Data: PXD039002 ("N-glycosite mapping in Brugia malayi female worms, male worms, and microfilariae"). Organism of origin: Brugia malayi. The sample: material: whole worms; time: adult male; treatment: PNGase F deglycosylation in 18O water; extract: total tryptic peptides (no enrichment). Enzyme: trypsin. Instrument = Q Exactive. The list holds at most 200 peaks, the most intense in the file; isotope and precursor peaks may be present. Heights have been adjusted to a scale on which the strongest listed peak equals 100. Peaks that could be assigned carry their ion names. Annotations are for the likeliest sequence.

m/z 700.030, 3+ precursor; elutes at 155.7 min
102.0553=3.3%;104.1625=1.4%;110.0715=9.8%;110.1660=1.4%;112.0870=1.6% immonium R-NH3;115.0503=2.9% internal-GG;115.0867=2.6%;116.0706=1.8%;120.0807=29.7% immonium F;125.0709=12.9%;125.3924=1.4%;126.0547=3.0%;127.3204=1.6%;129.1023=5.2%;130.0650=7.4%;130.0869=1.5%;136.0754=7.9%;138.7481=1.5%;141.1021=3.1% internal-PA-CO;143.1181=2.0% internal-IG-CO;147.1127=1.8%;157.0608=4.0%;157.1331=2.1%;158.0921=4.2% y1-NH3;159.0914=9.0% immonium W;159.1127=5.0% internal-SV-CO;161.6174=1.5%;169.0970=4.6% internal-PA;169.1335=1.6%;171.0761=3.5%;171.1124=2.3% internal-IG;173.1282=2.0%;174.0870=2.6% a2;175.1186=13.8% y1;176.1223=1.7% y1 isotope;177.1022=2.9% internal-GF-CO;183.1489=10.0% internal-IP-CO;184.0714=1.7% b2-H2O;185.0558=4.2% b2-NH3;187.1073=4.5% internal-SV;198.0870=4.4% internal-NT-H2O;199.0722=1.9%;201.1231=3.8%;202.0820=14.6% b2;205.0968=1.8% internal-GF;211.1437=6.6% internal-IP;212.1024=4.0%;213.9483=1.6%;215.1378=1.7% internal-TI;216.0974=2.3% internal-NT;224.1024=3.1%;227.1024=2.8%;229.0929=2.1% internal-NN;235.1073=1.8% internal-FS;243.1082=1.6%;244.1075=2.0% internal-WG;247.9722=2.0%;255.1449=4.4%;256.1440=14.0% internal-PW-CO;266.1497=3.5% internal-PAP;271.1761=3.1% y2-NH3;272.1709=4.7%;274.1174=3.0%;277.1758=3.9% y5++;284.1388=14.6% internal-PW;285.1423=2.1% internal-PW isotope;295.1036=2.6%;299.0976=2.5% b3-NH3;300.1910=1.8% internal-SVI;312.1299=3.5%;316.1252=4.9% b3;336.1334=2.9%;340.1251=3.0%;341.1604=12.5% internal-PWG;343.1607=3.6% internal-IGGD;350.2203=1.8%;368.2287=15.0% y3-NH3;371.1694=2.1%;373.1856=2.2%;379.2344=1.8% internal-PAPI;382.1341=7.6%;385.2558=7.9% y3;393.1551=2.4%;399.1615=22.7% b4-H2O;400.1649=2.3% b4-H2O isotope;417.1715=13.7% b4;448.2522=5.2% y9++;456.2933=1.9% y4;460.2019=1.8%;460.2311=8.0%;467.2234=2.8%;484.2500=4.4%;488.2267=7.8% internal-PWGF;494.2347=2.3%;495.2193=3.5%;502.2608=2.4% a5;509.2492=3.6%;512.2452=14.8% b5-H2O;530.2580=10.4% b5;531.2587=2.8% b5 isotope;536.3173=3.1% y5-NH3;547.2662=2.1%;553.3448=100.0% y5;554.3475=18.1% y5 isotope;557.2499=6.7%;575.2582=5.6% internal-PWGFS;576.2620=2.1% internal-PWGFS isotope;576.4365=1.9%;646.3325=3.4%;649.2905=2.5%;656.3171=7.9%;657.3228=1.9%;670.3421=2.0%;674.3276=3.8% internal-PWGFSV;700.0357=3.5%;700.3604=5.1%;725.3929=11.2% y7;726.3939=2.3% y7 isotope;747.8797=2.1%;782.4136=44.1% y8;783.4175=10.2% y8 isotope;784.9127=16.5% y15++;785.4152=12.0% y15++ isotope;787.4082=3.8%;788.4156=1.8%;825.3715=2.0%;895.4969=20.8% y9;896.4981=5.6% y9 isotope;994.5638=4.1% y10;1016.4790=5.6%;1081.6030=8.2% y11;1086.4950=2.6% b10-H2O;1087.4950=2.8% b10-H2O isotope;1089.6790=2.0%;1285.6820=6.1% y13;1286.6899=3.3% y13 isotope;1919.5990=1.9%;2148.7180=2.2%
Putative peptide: SNNTIPWGFSVIGGDPAPIR 99%
PTMs: none; Calculated mass: 2097.0643 Da; Explained intensity: 73%; From protein: Bm7673 (Bm7673, A0A0K0JTD0); Measured neutral mass: 2097.068 Da; Order not fixed by the main ion series: S1-N2, P6-W7, G8-F9, G14-D15, P18-I19